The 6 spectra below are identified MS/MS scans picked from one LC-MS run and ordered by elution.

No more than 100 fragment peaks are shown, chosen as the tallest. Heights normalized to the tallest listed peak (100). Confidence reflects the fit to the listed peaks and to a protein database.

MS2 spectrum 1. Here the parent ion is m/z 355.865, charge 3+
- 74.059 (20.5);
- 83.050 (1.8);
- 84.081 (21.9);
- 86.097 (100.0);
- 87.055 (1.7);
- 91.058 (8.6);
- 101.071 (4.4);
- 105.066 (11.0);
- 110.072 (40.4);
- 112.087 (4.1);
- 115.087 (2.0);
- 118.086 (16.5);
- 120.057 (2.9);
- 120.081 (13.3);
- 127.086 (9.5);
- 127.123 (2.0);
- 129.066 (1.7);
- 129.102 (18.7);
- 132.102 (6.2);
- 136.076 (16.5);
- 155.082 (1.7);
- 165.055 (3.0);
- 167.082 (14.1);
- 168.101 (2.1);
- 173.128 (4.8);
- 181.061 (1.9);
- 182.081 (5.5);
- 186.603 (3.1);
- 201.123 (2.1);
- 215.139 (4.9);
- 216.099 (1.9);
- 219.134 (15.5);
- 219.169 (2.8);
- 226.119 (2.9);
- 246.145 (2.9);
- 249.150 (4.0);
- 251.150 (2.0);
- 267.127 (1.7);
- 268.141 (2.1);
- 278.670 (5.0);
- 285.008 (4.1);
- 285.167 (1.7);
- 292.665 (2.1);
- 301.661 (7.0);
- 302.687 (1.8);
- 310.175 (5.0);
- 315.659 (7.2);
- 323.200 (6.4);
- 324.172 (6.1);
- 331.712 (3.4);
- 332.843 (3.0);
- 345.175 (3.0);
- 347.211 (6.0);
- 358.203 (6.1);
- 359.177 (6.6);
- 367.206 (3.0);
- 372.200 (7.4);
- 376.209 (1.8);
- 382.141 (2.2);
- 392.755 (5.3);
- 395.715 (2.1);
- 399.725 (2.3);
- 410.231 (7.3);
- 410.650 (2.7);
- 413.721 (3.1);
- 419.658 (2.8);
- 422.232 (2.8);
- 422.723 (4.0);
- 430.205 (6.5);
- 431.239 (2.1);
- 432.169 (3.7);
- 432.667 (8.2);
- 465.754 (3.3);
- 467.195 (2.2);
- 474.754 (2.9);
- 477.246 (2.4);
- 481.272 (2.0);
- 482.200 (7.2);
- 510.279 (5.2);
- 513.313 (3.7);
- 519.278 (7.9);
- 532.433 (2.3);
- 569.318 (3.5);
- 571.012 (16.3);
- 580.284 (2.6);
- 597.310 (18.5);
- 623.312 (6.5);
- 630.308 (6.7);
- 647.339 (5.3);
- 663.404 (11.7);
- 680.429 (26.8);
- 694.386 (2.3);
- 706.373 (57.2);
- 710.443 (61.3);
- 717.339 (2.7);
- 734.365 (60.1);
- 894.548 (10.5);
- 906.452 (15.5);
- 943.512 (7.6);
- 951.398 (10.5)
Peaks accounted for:
74.06 → T immonium
86.10 → L/I immonium
101.07 → Q immonium
110.07 → H immonium
112.09 → R-NH3 immonium
118.09 → y1
186.60 → b3++
201.12 → y2-H2O
216.10 → b2
219.13 → y2
226.12 → internal PGA
359.18 → b7-NH3++
372.20 → b3
465.75 → b9-H2O++
474.75 → b9++
569.32 → a6
580.28 → b6-NH3
597.31 → b6
694.39 → y7
706.37 → a7
717.34 → b7-NH3
734.37 → b7
What it could be:
1. SQRPGAHLTV 99%
Measured neutral mass: 1064.573 Da
Residues whose order the peaks leave open: S1-Q2, P4-A6

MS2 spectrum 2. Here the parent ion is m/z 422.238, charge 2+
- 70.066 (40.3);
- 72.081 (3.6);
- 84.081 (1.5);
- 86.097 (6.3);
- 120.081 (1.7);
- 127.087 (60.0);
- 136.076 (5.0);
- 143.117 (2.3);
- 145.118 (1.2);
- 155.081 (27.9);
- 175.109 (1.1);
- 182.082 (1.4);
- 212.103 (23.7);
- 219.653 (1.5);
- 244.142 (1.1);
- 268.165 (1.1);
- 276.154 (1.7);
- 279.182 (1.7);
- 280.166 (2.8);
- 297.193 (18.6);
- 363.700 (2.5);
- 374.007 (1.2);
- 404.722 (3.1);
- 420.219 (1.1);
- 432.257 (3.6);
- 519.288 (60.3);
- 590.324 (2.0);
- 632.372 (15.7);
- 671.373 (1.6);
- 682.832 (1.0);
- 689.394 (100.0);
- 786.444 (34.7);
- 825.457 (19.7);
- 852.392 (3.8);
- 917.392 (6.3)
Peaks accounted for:
70.07 → P immonium
72.08 → V immonium
86.10 → L/I immonium
127.09 → a2
155.08 → b2
175.11 → y2
212.10 → b3
244.14 → internal SR
268.17 → internal PGL
276.15 → y3
363.70 → b8++
432.26 → y4
519.29 → y5
632.37 → y6
689.39 → y7
786.44 → y8
What it could be:
1. GPGLSRTGV 99%
Measured neutral mass: 842.461 Da
Residues whose order the peaks leave open: none

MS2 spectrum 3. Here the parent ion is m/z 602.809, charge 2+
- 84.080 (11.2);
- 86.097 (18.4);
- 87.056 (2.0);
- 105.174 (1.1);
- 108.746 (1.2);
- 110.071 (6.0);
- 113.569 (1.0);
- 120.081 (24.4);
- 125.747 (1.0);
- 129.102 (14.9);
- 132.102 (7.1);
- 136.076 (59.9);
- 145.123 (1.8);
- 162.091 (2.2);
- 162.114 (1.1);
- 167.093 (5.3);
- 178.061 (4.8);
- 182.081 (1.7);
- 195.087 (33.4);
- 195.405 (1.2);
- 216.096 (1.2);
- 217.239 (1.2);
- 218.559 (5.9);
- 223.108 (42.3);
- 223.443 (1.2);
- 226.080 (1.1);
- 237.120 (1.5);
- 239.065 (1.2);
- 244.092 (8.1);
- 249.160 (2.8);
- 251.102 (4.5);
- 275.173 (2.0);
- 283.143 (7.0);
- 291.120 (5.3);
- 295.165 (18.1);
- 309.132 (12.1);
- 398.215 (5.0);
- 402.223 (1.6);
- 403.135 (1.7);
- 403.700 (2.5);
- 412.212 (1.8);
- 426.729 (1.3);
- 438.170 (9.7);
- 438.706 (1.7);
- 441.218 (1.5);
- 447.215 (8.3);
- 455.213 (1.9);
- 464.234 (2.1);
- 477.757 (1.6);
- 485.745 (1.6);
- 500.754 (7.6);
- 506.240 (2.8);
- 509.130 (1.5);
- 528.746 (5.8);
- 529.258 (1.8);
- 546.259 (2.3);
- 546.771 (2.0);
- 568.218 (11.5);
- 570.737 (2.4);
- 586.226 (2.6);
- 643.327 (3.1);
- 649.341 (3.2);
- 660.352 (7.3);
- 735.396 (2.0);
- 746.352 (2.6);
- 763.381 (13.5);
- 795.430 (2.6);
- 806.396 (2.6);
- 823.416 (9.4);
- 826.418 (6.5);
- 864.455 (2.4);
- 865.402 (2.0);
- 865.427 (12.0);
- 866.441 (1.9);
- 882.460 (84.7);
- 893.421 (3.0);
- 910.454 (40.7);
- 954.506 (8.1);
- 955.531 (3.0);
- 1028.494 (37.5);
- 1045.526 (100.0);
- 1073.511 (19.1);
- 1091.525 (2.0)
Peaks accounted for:
84.08 → K-NH3 immonium
86.10 → L/I immonium
87.06 → N immonium
120.08 → F immonium
132.10 → y1
136.08 → Y immonium
223.11 → a2
251.10 → b2
295.17 → y2
447.22 → b7-NH3++
477.76 → y7++
528.75 → b8-NH3++
649.34 → b5
746.35 → b6-NH3
763.38 → b6
826.42 → y6
882.46 → a7
893.42 → b7-NH3
910.45 → b7
954.51 → y7
1073.51 → b8
What it could be:
1. SYKRNNFYI 99%
Measured neutral mass: 1203.603 Da
Residues whose order the peaks leave open: S1-Y2, R4-N5

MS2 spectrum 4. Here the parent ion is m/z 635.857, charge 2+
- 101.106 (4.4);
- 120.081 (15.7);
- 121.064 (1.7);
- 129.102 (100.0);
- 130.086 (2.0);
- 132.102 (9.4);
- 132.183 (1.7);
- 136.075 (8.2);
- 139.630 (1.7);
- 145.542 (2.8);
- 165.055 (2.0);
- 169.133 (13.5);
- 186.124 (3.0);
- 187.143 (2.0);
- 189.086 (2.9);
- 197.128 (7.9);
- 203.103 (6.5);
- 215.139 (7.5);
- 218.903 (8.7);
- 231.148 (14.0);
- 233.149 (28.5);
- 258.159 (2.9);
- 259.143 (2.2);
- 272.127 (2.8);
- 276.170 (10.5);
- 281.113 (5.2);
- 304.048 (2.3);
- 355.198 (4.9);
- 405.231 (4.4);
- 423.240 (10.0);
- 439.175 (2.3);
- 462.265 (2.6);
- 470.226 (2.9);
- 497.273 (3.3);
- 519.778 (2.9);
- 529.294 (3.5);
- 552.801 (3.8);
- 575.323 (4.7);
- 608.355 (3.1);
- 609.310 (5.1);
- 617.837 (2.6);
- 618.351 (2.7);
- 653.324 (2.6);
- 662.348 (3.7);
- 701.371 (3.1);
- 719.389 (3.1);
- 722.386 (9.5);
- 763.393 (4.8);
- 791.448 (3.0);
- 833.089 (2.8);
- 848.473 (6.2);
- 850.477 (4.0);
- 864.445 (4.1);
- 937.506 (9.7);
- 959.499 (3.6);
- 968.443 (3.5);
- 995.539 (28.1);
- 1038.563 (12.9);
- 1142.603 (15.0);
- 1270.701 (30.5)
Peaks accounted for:
101.11 → a1
120.08 → F immonium
132.10 → y1
215.14 → y2-H2O
233.15 → y2
258.16 → b2-H2O
259.14 → b2-NH3
276.17 → b2
405.23 → b3-H2O
423.24 → b3
519.78 → b9++
608.36 → b5
719.39 → b6-H2O
791.45 → y7
848.47 → y8
850.48 → b7
937.51 → b8
995.54 → y9
1038.56 → b9
1142.60 → y10
1270.70 → p
What it could be:
1. KFFGKELSTTL 99%
Measured neutral mass: 1269.699 Da
Residues whose order the peaks leave open: E6-L7

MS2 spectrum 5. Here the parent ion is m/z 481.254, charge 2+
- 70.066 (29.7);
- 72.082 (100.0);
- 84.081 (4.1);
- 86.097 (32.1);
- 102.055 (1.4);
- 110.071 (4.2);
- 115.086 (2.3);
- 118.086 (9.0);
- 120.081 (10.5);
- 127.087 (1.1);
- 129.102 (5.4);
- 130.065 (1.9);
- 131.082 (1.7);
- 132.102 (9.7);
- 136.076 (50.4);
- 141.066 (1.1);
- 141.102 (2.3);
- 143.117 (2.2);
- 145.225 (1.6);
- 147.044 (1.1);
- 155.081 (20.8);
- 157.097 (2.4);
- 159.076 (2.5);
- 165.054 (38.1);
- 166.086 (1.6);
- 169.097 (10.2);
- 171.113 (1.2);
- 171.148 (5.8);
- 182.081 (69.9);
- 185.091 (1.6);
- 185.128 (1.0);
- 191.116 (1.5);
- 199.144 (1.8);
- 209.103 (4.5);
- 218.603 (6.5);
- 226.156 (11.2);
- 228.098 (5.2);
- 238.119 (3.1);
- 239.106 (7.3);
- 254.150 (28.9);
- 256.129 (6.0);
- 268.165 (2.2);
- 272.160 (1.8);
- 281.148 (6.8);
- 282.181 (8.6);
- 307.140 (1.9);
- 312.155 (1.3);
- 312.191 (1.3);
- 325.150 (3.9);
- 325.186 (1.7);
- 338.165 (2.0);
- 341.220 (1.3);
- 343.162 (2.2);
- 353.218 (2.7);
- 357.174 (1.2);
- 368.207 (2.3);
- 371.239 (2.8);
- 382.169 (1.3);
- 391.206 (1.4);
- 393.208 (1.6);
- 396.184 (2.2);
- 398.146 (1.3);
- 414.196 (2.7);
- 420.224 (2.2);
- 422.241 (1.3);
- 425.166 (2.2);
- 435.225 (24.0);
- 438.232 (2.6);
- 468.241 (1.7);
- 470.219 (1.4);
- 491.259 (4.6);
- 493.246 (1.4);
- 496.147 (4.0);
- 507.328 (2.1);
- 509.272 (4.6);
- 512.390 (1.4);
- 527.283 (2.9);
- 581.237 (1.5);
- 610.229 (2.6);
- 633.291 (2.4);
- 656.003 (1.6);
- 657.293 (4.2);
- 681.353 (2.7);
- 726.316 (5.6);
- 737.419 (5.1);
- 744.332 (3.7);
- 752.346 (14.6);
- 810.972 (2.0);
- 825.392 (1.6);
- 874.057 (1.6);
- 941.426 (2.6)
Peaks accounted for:
70.07 → P immonium
72.08 → V immonium
86.10 → L/I immonium
127.09 → internal PG-CO
129.10 → internal GV-CO
131.08 → a2
136.08 → Y immonium
141.07 → b2-H2O
141.10 → internal PA-CO
155.08 → internal PG
157.10 → internal GV
159.08 → b2
169.10 → internal PA
182.08 → y1
185.09 → internal SP
185.13 → internal AL
228.10 → b3-H2O
238.12 → internal SPA-H2O
254.15 → internal PGV
256.13 → internal SPA
268.17 → internal LPG
281.15 → y2
282.18 → internal PAL
325.15 → b4-H2O
338.17 → y3
343.16 → b4
396.18 → b5-H2O
414.20 → b5
435.23 → y4
509.27 → b6-H2O
527.28 → b6
681.35 → b8
What it could be:
1. ASSPALPGVY 99%
Measured neutral mass: 960.493 Da
Residues whose order the peaks leave open: A1-S2, S3-P4

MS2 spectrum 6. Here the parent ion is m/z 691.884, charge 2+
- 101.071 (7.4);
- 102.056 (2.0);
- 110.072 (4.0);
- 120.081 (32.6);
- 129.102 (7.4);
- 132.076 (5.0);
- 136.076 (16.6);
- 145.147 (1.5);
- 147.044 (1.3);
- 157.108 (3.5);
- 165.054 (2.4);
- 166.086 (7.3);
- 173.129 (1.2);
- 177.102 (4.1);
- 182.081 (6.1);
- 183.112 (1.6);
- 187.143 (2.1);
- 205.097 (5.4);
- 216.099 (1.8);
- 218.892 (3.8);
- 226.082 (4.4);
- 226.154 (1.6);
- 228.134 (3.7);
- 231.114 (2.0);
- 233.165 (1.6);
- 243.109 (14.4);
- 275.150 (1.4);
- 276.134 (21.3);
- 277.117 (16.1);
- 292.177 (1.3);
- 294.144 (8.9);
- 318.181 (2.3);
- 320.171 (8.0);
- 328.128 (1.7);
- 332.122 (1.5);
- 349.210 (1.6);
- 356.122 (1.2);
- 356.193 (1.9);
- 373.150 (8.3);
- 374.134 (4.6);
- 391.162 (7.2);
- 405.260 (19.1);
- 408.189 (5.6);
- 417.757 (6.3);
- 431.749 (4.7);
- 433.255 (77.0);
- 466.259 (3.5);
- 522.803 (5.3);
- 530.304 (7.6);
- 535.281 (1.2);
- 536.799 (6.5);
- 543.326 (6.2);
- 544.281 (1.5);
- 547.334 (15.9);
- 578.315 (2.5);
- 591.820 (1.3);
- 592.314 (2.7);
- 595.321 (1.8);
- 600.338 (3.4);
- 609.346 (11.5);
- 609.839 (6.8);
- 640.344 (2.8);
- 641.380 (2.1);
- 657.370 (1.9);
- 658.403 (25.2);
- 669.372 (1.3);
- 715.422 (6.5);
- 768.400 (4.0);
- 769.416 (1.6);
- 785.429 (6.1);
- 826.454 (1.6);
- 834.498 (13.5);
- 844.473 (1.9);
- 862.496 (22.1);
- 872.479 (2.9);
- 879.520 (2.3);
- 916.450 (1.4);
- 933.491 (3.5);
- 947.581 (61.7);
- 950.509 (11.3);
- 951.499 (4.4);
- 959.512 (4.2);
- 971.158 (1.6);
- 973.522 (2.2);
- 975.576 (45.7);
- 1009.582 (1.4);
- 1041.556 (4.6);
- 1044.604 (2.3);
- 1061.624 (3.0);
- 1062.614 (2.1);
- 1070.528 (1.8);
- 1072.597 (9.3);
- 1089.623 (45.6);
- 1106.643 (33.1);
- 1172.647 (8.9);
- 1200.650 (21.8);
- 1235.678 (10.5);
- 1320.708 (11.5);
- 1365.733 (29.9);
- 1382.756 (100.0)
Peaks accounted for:
101.07 → Q immonium
120.08 → F immonium
136.08 → Y immonium
166.09 → y1
177.10 → internal GF-CO
205.10 → internal GF
226.15 → internal PK
228.13 → internal LN
243.11 → internal NQ
276.13 → y2-H2O
277.12 → y2-NH3
292.18 → a2
294.14 → y2
318.18 → internal GFL
320.17 → b2
349.21 → b6-H2O++
356.19 → internal LNQ
391.16 → y3-NH3
405.26 → a3
408.19 → y3
431.75 → b7++
433.26 → b3
530.30 → b4
536.80 → b9-NH3++
543.33 → internal PKGFL
600.34 → b10-H2O++
609.35 → b10++
641.38 → b5-NH3
657.37 → internal PKGFLN
658.40 → b5
715.42 → b6
834.50 → a7
844.47 → b7-H2O
862.50 → b7
933.49 → y8-NH3
947.58 → a8
950.51 → y8
975.58 → b8
1061.62 → a9
1072.60 → b9-NH3
1089.62 → b9
1200.65 → b10-NH3
1382.76 → p
What it could be:
1. RYLPKGFLNQF 99%
Measured neutral mass: 1381.753 Da
Residues whose order the peaks leave open: R1-Y2

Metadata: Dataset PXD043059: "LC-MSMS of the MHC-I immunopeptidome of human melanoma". The sample material stems from Homo sapiens. These are peptides measured without any protease digest. For these measurements the instrument was orbitrap.